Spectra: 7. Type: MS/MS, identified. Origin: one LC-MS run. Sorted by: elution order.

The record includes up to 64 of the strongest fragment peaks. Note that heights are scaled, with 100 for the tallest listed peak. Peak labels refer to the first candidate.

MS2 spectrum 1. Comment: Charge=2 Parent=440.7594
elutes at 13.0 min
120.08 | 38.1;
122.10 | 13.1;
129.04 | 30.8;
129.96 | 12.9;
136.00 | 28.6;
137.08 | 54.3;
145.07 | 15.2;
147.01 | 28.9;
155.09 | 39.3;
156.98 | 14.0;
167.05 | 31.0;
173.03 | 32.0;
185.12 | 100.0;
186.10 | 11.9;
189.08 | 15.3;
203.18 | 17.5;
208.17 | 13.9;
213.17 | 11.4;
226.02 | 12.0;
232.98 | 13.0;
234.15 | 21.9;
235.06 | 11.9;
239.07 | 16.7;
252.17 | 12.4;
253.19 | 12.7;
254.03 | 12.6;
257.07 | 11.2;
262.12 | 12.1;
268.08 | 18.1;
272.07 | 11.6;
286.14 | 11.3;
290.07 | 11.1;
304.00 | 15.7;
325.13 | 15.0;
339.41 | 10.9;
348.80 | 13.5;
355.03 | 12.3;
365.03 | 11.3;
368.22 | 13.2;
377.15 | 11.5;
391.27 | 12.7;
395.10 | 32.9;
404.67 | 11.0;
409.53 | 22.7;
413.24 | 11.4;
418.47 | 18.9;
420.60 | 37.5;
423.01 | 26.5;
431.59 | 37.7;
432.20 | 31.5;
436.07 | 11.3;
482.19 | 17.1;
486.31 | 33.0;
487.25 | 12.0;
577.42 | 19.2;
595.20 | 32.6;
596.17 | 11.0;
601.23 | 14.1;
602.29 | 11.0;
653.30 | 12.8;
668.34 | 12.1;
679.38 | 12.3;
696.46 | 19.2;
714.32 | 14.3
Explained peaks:
167.05 y1-H2O
185.12 y1
252.17 a2
262.12 b2-H2O
286.14 y2
377.15 b3-H2O
395.10 b3
431.59 precursor-H2O++
482.19 b4
486.31 y4
487.25 y4 isotope
595.20 b5
596.17 b5 isotope
601.23 y5
679.38 b6-NH3
696.46 b6
714.32 y6
What it could be:
  R(+10)LDSITR(+10) (confidence 0.99)
PTMs: a heavy SILAC label on R1 and a heavy SILAC label on R7 | Elemental formula: C23[13C]12H65N5[15N]8O12 | Share of listed intensity explained: 33% | Precursor neutral mass: 879.504 Da

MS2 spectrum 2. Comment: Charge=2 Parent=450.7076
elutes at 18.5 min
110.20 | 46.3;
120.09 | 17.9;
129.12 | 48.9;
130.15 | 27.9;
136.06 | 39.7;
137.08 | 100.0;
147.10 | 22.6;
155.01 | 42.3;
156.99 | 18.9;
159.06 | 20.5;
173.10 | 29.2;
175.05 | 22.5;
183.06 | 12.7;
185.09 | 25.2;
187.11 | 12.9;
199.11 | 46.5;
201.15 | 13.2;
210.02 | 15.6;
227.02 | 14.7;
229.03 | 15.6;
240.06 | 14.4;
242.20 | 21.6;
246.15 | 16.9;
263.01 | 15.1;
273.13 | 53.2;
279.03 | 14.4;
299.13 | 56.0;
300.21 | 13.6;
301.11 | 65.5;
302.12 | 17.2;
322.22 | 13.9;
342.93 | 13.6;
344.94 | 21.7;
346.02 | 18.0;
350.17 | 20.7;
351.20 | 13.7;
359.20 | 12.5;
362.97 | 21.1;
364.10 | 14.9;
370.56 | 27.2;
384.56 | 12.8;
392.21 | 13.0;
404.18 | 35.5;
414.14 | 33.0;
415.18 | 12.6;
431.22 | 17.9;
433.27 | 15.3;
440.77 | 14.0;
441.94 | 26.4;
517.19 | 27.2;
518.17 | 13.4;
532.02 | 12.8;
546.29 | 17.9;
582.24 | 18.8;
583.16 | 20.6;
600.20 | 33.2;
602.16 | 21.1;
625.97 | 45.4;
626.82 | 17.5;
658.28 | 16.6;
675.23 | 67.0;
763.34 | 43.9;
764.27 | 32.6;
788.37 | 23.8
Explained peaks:
136.06 immonium Y
137.08 y1-H2O
155.01 y1
159.06 immonium W
242.20 y2
273.13 a2
299.13 y3
301.11 b2
414.14 y4
415.18 y4 isotope
441.94 precursor-H2O++
582.24 y5-H2O
600.20 y5
602.16 b4
763.34 y6
What it could be:
  HYWDGSK(+8) (confidence 0.99)
PTMs: a heavy SILAC label on K7 | Elemental formula: C35[13C]6H53N9[15N]2O12 | Share of listed intensity explained: 36% | Precursor neutral mass: 899.401 Da

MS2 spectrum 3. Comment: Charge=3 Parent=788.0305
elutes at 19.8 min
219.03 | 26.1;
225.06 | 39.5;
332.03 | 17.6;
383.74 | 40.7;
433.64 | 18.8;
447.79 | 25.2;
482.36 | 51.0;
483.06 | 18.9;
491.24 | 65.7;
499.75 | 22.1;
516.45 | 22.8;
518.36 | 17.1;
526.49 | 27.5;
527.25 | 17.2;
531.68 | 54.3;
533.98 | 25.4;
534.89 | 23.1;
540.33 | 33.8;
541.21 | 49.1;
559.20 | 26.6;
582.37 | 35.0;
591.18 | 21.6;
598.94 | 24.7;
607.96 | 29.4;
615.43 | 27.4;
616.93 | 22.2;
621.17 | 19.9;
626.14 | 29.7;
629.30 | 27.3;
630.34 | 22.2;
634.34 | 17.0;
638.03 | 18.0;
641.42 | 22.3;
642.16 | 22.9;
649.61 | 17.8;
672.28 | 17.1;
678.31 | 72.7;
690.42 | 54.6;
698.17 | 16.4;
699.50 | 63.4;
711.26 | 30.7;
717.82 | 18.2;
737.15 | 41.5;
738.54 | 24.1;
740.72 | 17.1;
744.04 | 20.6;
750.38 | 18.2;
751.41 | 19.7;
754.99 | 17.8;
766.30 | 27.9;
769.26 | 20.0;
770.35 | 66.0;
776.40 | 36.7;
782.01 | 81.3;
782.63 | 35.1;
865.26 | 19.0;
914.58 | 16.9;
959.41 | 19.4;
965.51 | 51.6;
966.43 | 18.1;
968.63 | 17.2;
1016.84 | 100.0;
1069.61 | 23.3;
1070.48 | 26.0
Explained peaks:
225.06 b2
383.74 b6++
447.79 b7++
491.24 b8++
541.21 b9++
582.37 b10-H2O++ or y10-H2O++
591.18 b10++ or y10++
629.30 b5
642.16 y11++
690.42 b12-H2O++
699.50 b12++
750.38 y6
766.30 b6
782.01 precursor-H2O+++
965.51 y8
966.43 y8 isotope
1069.61 y18++
What it could be:
  HSFQEHQSVTSETNTDEHIK(+8) (confidence 0.99)
PTMs: a heavy SILAC label on K20 | Elemental formula: C92[13C]6H148N28[15N]2O38 | Share of listed intensity explained: 34% | Precursor neutral mass: 2361.070 Da

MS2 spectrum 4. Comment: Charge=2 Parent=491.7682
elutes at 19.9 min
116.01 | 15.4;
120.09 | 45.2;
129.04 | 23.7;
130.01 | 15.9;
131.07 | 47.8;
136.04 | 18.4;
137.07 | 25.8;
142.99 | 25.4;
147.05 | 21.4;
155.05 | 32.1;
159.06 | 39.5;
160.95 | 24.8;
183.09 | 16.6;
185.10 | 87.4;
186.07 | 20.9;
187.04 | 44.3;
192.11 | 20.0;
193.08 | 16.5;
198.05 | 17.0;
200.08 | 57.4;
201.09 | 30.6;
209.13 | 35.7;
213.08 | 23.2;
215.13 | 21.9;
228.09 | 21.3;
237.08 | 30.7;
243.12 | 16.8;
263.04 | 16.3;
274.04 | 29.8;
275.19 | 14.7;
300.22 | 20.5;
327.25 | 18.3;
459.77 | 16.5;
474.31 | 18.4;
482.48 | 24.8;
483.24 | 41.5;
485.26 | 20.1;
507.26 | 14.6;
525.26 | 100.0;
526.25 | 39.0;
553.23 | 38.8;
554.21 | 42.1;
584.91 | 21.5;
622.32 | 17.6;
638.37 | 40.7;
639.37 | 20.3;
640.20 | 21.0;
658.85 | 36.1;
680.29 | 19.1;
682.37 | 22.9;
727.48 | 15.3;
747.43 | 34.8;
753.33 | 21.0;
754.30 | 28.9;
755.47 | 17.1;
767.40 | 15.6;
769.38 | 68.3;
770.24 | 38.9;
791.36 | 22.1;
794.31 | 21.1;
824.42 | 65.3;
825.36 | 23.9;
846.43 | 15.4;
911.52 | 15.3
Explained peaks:
131.07 a2
137.07 y1-H2O
155.05 y1
159.06 b2
198.05 b3-H2O
327.25 y3
507.26 y5-H2O
525.26 y5
526.25 y5 isotope
638.37 y6
639.37 y6 isotope
767.40 y7
824.42 y8
825.36 y8 isotope
911.52 y9
What it could be:
  ASGELPTTAK(+8) (confidence 0.99)
PTMs: a heavy SILAC label on K10 | Elemental formula: C35[13C]6H71N9[15N]2O16 | Share of listed intensity explained: 28% | Precursor neutral mass: 981.522 Da

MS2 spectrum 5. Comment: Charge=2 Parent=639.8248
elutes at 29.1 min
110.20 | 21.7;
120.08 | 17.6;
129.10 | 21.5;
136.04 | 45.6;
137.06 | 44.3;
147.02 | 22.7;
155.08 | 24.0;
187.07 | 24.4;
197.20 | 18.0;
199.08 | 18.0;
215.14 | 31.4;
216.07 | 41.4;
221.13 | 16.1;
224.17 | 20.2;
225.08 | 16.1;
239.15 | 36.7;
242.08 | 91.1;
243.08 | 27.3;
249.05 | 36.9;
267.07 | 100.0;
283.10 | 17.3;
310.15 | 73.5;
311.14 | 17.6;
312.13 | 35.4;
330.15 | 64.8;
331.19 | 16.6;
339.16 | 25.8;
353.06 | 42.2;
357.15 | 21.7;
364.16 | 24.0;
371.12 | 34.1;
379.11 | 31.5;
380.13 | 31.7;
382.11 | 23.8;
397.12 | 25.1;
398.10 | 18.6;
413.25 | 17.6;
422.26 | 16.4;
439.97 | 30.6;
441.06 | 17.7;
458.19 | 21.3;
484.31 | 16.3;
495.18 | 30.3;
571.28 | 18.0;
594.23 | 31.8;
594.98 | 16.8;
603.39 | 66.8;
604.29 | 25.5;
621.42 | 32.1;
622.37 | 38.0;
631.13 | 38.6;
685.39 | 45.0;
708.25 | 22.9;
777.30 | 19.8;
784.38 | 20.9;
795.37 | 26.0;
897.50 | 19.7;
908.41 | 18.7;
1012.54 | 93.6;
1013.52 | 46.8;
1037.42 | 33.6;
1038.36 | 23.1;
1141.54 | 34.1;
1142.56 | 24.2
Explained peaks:
155.08 y1
224.17 y2-H2O
239.15 a2
242.08 y2
249.05 b2-H2O
267.07 b2
364.16 b3-H2O
371.12 y3
382.11 b3
484.31 y4
495.18 b4
571.28 y5
594.23 b5
631.13 precursor-H2O++
685.39 y6
708.25 b6
777.30 b7-H2O
784.38 y7
795.37 b7
897.50 y8
908.41 b8
1012.54 y9
1013.52 y9 isotope
1037.42 b9
1038.36 b9 isotope
1141.54 y10
1142.56 y10 isotope
What it could be:
  HEDLVNSIESK(+8) (confidence 0.99)
PTMs: a heavy SILAC label on K11 | Elemental formula: C47[13C]6H87N13[15N]2O21 | Share of listed intensity explained: 47% | Precursor neutral mass: 1277.635 Da

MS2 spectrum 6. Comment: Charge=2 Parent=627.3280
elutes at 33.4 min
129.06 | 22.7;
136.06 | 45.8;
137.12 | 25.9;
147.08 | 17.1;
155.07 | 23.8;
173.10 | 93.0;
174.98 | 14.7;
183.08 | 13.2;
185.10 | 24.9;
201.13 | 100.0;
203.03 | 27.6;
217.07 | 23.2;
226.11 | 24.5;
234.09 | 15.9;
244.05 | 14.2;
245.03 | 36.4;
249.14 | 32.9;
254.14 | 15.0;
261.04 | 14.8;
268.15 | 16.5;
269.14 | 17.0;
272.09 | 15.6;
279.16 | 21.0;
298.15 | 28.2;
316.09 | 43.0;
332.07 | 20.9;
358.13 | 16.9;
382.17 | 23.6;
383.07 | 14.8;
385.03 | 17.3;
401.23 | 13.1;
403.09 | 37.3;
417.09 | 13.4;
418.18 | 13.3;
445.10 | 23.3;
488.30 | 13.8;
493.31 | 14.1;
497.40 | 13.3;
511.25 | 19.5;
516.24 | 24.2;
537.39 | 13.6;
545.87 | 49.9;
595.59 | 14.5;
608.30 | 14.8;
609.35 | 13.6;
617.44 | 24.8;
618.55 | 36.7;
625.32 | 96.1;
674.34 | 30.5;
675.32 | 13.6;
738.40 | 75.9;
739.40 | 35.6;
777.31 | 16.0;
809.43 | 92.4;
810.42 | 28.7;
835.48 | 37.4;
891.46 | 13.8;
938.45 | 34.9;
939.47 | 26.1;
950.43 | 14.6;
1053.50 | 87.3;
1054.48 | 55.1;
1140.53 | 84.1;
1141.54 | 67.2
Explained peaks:
155.07 y1
173.10 a2
183.08 b2-H2O
201.13 b2
268.15 y2
298.15 b3-H2O
316.09 b3
382.17 y3
417.09 a4
445.10 b4
493.31 y4-H2O
511.25 y4
516.24 b5
608.30 y5-NH3
618.55 precursor-H2O++
625.32 y5
738.40 y6
739.40 y6 isotope
809.43 y7
810.42 y7 isotope
938.45 y8
939.47 y8 isotope
1053.50 y9
1054.48 y9 isotope
1140.53 y10
1141.54 y10 isotope
What it could be:
  ISDEAINENLK(+8) (confidence 0.99)
PTMs: a heavy SILAC label on K11 | Elemental formula: C46[13C]6H88N12[15N]2O21 | Share of listed intensity explained: 59% | Precursor neutral mass: 1252.641 Da

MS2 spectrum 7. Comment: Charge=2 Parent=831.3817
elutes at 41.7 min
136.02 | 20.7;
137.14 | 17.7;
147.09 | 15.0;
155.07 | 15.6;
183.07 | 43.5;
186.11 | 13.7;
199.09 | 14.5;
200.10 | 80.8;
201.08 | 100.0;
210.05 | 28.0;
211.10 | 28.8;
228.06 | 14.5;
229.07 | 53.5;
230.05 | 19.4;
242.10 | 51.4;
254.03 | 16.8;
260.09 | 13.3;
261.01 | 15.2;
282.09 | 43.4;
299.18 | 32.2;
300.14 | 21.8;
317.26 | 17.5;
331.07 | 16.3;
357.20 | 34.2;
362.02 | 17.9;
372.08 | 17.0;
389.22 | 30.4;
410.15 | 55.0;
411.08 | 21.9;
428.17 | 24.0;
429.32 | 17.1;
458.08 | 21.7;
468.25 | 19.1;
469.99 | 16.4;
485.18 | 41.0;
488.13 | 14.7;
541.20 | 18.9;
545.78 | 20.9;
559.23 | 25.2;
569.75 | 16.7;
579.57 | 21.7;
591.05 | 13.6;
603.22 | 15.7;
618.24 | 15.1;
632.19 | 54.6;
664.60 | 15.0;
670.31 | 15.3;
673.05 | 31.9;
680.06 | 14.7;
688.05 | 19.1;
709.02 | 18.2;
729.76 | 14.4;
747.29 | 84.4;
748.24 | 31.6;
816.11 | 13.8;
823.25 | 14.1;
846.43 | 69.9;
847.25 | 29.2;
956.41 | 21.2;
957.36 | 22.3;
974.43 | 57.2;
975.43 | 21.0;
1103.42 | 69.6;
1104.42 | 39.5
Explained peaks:
155.07 y1
201.08 a2
211.10 b2-H2O
229.07 b2
242.10 y2
282.09 b3-H2O
300.14 b3
357.20 y3
410.15 b4-H2O
428.17 b4
485.18 y4
541.20 b5-H2O
559.23 b5
632.19 y5
670.31 b6-H2O
747.29 y6
748.24 y6 isotope
846.43 y7
847.25 y7 isotope
956.41 y8-H2O
957.36 y8-NH3
974.43 y8
975.43 y8 isotope
1103.42 y9
1104.42 y9 isotope
What it could be:
  EVAQMEQVDFQDSK(+8) (confidence 0.99)
PTMs: a heavy SILAC label on K14 | Elemental formula: C63[13C]6H108N16[15N]2O27S | Share of listed intensity explained: 56% | Precursor neutral mass: 1660.749 Da

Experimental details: Origin (species): Saccharomyces cerevisiae. The study asks whether the conserved aspartic protease Ddi1 helps repair DNA-protein crosslinks in budding yeast. Chromatin from yeast lacking WSS1 and DDI1, complemented with either wild-type DDI1 or the protease-dead ddi1-D220A and treated with hydroxyurea, was compared by SILAC proteomics. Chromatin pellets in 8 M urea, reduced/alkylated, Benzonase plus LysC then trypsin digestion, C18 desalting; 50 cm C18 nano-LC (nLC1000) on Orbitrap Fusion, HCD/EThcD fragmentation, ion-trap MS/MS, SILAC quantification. Sample details: material: chromatin fraction. The digesting enzyme was trypsin. Spectra were acquired by HCD fragmentation; the instrument was Orbitrap Fusion. Expect fragment mass errors of up to 0.5 m/z.